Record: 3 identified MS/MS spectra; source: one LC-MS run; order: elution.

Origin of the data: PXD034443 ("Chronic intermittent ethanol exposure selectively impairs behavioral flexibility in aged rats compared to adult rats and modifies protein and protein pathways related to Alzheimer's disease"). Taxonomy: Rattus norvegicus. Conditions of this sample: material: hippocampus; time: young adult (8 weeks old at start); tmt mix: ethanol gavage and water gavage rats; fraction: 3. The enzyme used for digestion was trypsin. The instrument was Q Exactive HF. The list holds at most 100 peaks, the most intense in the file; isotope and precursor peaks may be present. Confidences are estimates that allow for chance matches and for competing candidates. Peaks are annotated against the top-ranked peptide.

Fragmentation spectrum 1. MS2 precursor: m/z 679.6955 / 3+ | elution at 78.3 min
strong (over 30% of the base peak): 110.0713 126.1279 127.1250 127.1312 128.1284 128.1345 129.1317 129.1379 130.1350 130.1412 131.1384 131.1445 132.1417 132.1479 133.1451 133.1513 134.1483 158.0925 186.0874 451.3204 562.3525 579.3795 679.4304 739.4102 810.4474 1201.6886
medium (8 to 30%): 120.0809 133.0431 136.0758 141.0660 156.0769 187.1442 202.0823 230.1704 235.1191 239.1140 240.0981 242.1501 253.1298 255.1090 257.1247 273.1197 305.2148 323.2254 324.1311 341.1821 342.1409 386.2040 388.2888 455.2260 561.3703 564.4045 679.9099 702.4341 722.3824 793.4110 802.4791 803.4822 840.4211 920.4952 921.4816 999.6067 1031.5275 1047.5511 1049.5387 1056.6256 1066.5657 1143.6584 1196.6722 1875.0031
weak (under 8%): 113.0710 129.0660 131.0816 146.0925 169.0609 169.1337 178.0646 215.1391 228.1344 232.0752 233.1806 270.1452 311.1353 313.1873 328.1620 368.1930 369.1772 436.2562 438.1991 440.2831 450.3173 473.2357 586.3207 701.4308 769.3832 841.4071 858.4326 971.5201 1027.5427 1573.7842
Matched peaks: 451.3204 y1 +K[+304.2071], 579.3795 y2 +Q, 739.4102 y3 +C[+57.0215], 810.4474 y4 +A, 1066.5657 y6 +QQ, 186.0874 b2 +NA, 273.1197 b3 +S, 473.2357 b5 +SI, 586.3207 b6 +L, 858.4326 b9 +NSA, 971.5201 b10 +I, 561.3703 y2-H2O, 562.3525 y2-NH3, 722.3824 y3-NH3, 921.4816 y5-NH3, 1049.5387 y6-NH3, 169.0609 b2-NH3, 255.1090 b3-H2O, 342.1409 b4-H2O, 455.2260 b5-H2O, 769.3832 b8-H2O, 840.4211 b9-H2O, 841.4071 b9-NH3, 158.0925 a2, 202.0823 NS internal, 228.1344 LN internal, 232.0752 AC[+57.0215] internal, 242.1501 IQ internal, 257.1247 QQ internal, 313.1873 AIQ internal, 328.1620 QQA internal, 386.2040 LNSA internal, 133.0431 imm(C(cam)), 305.2148 tag ion, 126.1279 tag reporter, 127.1250 tag reporter, 127.1312 tag reporter, 128.1284 tag reporter, 128.1345 tag reporter, 129.1317 tag reporter, 129.1379 tag reporter, 130.1350 tag reporter, 130.1412 tag reporter, 131.1384 tag reporter, 131.1445 tag reporter, 132.1417 tag reporter, 132.1479 tag reporter, 133.1451 tag reporter, 133.1513 tag reporter, 134.1483 tag reporter
Assignment: NASSILNSAIQQAC[+57.0215]QK[+304.2071]
Confidence in the match: 0.99
Calculated monoisotopic mass: 2036.0645 Da
Residues the ladder does not order: N1-A2, S4-I5, N7-A9

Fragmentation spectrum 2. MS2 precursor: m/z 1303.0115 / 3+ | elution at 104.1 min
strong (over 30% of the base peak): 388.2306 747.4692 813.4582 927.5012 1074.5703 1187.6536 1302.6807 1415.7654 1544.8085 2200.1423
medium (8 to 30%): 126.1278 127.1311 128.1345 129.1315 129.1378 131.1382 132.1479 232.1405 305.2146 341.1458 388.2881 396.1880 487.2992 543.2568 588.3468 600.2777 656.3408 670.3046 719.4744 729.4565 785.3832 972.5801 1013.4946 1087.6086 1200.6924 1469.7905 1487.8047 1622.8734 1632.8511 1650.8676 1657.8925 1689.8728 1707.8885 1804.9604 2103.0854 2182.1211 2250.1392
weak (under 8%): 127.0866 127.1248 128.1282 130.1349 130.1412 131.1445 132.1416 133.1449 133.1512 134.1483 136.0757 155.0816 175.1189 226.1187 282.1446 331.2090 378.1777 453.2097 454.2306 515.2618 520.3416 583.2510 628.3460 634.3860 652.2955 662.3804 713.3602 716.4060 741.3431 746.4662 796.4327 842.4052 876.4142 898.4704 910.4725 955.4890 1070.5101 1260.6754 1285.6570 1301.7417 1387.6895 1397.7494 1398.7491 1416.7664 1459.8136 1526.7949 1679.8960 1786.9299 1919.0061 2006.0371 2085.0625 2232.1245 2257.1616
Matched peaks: 175.1189 y1 +R, 232.1405 y2 +G, 331.2090 y3 +V, 388.2306 y4 +G, 487.2992 y5 +V, 588.3468 y6 +T, 716.4060 y7 +Q, 813.4582 y8 +P, 927.5012 y9 +N, 1074.5703 y10 +F, 1187.6536 y11 +I, 1415.7654 y13 +ID, 1544.8085 y14 +E, 1657.8925 y15 +L, 1804.9604 y16 +F, 1919.0061 y17 +N, 2006.0371 y18 +S, 2200.1423 y20 +PP, 2257.1616 y21 +G, 747.4692 b4, 972.5801 b6 +PQ, 1087.6086 b7 +D, 1200.6924 b8 +L, 1487.8047 b11 +TDA, 1650.8676 b12 +Y, 1707.8885 b13 +G, 2103.0854 b17, 2250.1392 b18 +F, 796.4327 y8-NH3, 910.4725 y9-NH3, 1285.6570 y12-NH3, 1397.7494 y13-H2O, 1526.7949 y14-H2O, 2182.1211 y20-H2O, 729.4565 b4-H2O, 1398.7491 b10-H2O, 1469.7905 b11-H2O, 1632.8511 b12-H2O, 1689.8728 b13-H2O, 1786.9299 b14-H2O, 2085.0625 b17-H2O, 2232.1245 b18-H2O, 719.4744 a4, 1459.8136 a11, 1622.8734 a12, 1679.8960 a13, 127.0866 GP-CO internal, 155.0816 GP internal, 226.1187 PQ internal, 282.1446 PPS internal, 341.1458 PQD internal, 396.1880 PPSN internal, 454.2306 PQDL internal, 520.3416 SK[+304.2071] internal, 543.2568 PPSNF internal, 634.3860 NSK[+304.2071] internal, 656.3408 PPSNFL internal, 670.3046 PQDLTD internal, 136.0757 imm(Y), 305.2146 tag ion, 126.1278 tag reporter, 127.1248 tag reporter, 127.1311 tag reporter, 128.1282 tag reporter, 128.1345 tag reporter, 129.1315 tag reporter, 129.1378 tag reporter, 130.1349 tag reporter, 130.1412 tag reporter, 131.1382 tag reporter, 131.1445 tag reporter, 132.1416 tag reporter, 132.1479 tag reporter, 133.1449 tag reporter, 133.1512 tag reporter, 134.1483 tag reporter, 1416.7664 y13 isotope
Assignment: LNSK[+304.2071]PQDLTDAYGPPSNFLEIDIFNPQTVGVGR
Confidence in the match: 0.99
Calculated monoisotopic mass: 3906.0124 Da
Residues the ladder does not order: L1-K4, P5-Q6, T9-A11, I21-D22

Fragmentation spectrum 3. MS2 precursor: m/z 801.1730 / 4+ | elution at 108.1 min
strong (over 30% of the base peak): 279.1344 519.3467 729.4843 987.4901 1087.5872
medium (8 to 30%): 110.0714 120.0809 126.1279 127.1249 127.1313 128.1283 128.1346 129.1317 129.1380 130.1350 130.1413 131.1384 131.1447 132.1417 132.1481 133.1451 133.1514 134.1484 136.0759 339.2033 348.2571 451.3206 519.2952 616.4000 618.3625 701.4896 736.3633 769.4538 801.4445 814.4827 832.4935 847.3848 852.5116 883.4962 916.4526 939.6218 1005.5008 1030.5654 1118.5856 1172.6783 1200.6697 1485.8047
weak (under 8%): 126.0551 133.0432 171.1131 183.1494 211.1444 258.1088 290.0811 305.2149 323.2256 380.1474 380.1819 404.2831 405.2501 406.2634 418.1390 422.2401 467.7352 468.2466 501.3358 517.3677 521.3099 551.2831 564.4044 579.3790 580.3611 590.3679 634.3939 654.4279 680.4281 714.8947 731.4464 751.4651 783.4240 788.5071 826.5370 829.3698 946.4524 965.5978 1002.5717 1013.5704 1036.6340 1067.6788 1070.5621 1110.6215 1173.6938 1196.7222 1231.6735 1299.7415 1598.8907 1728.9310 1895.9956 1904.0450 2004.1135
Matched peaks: 279.1344 y2 +PY, 380.1819 y3 +T, 1013.5704 y9, 1110.6215 y10 +P, 406.2634 b1 +[+304.2071]-T, 519.3467 b2 +L, 616.4000 b3 +P, 729.4843 b4 +I, 826.5370 b5 +P, 939.6218 b6 +L, 1067.6788 b7 +Q, 1196.7222 b8 +E, 501.3358 b2-H2O, 701.4896 a4, 339.2033 PLQ internal, 380.1474 TYD internal, 405.2501 PPPL internal, 418.1390 C[+57.0215]EQ internal, 422.2401 PPLN internal, 468.2466 PLQE internal, 519.2952 PPPLN internal, 521.3099 PPLNV internal, 618.3625 PPPLNV internal, 634.3939 PPLNVL internal, 133.0432 imm(C(cam)), 136.0759 imm(Y), 305.2149 tag ion, 126.1279 tag reporter, 127.1249 tag reporter, 127.1313 tag reporter, 128.1283 tag reporter, 128.1346 tag reporter, 129.1317 tag reporter, 129.1380 tag reporter, 130.1350 tag reporter, 130.1413 tag reporter, 131.1384 tag reporter, 131.1447 tag reporter, 132.1417 tag reporter, 132.1481 tag reporter, 133.1451 tag reporter, 133.1514 tag reporter, 134.1484 tag reporter
Assignment: [+304.2071]-TLPIPLQETYDVC[+57.0215]EQPPPLNVLTPY
Confidence in the match: 0.99
Calculated monoisotopic mass: 3200.6640 Da
Peptide ends: one end was not made by the enzyme
Residues the ladder does not order: T9-Q15, P17-L22, P24-Y25